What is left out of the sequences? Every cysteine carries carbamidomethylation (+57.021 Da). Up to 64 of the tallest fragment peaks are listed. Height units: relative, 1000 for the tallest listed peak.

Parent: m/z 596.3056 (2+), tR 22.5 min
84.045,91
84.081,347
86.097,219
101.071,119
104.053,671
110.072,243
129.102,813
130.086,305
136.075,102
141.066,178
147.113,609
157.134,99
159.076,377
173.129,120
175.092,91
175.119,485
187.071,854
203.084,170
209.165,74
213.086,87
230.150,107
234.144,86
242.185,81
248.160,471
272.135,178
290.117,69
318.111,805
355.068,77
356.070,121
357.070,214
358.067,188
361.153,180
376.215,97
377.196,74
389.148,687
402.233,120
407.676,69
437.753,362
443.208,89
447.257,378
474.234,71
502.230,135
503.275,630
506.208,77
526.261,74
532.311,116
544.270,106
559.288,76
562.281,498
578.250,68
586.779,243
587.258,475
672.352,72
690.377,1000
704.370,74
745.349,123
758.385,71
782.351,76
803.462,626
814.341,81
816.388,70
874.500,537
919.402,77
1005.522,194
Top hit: GEMAIKDAQTK [99%]
Formula: C49H86N14O18S
Calculated monoisotopic mass: 1190.5965 Da
Precursor error: +0.1 ppm
Share of listed intensity explained: 74%
Bonds covered: 9 of 10
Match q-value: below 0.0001
Source protein: Keratin, type II cytoskeletal 8 (Krt8, P11679)
Measured neutral mass: 1190.597 Da
Fragment annotation:
- imm. E-H2O, 84.045
- imm. K-NH3, 84.081
- imm. L/I, 86.097
- imm. Q, 101.071
- imm. M, 104.053
- y1-H2O, 129.102
- y1-NH3, 130.086
- y1, 147.113
- a2, 159.076
- int. MA-CO, 175.092
- b2, 187.071
- int. MA, 203.084
- y2-H2O, 230.150
- int. IK, 242.185
- y2, 248.160
- a3, 290.117
- b3, 318.111
- a4, 361.153
- y3, 376.215
- b4, 389.148
- y7++, 402.233
- y8++, 437.753
- y4, 447.257
- a5, 474.234
- b5, 502.230
- y9++, 503.275
- y5-H2O, 544.270
- y10-NH3++, 559.288
- y5, 562.281
- y6, 690.377
- b7, 745.349
- y7, 803.462
- b8, 816.388
- y8, 874.500

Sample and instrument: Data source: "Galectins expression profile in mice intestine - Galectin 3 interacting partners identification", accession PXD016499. Taxonomy: Mus musculus. Conditions of this sample: strain: C57BL/6; material: jejunum enterocytes. Digestion enzyme: trypsin. Spectra were acquired by HCD fragmentation.